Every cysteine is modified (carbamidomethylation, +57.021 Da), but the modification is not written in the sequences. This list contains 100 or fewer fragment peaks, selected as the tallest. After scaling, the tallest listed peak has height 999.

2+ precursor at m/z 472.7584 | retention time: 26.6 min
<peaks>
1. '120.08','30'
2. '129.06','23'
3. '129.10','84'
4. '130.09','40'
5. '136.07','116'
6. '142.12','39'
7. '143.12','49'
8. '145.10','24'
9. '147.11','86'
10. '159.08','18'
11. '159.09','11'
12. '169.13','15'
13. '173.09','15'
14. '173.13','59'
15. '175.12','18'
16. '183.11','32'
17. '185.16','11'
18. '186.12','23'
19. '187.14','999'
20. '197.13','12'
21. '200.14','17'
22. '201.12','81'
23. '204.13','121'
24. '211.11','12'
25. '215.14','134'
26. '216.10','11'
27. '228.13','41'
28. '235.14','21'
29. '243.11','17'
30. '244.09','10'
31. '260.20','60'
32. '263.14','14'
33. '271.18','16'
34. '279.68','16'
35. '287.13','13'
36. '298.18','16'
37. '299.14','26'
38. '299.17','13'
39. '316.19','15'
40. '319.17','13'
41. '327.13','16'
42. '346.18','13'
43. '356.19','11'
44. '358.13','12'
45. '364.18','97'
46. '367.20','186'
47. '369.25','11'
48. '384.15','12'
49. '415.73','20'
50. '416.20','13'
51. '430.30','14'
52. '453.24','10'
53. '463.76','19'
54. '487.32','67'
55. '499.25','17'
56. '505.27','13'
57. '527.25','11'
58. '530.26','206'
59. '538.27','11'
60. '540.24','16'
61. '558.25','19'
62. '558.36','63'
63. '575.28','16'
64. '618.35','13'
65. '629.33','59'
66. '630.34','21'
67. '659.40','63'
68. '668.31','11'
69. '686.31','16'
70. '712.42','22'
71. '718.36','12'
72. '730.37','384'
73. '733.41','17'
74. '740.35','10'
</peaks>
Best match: TITVYYGK (near certain, 99%)
Mods: none
Calculated monoisotopic mass: 943.5015 Da
Precursor mass error: +0.8 ppm
Matched intensity: 74%
From protein: Trimethylguanosine synthase (tgs-1, Q94013)
Location: 546-553
Matched peaks:
m/z 129.10: y1-H2O
m/z 130.09: y1-NH3
m/z 136.07: immonium Y
m/z 147.11: y1
m/z 173.13: internal-TV-CO
m/z 183.11: internal-TV-H2O
m/z 186.12: y2-H2O
m/z 187.14: a2
m/z 197.13: b2-H2O
m/z 201.12: internal-TV
m/z 204.13: y2
m/z 215.14: b2
m/z 235.14: internal-VY-CO
m/z 263.14: internal-VY
m/z 298.18: b3-H2O
m/z 299.14: internal-YY-CO
m/z 316.19: b3
m/z 327.13: internal-YY
m/z 346.18: internal-TVY-H2O
m/z 364.18: internal-TVY
m/z 367.20: y3
m/z 384.15: internal-YYG
m/z 463.76: parent-H2O++
m/z 527.25: internal-TVYY
m/z 530.26: y4
m/z 629.33: y5
m/z 730.37: y6

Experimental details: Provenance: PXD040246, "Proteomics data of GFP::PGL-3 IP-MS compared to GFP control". The biological material was derived from Caenorhabditis elegans. Experimental condition: material: embryos; treatment: heat stress (26 °C); extract: GFP-Trap immunoprecipitation. Cleaved with trypsin. These are HCD spectra acquired on Orbitrap Exploris 480.